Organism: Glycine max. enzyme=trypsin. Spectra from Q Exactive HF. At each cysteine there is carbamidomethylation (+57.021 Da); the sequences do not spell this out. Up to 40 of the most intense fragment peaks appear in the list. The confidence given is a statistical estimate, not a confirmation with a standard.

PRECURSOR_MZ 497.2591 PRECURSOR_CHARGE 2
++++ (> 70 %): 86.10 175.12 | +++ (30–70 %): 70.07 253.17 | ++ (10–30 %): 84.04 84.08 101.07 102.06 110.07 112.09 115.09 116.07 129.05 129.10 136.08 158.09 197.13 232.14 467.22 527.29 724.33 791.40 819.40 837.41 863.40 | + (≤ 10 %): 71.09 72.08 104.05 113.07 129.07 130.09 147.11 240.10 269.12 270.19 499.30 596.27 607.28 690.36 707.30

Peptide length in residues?
Length: 7 residues.

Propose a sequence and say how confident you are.
IRQEYER
Probability: 99%

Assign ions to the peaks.
y1 175.12 | y3 467.22 | y4 596.27 | y5 724.33 | b2 270.19 | b4 527.29 | b5 690.36 | b6 819.40 | y1-NH3 158.09 | y5-NH3 707.30 | y6-NH3 863.40 | b2-NH3 253.17 | a4 499.30 | E-H2O immonium 84.04 | L/I immonium 86.10 | Q immonium 101.07 | E immonium 102.06 | R-NH3 immonium 112.09 | Y immonium 136.08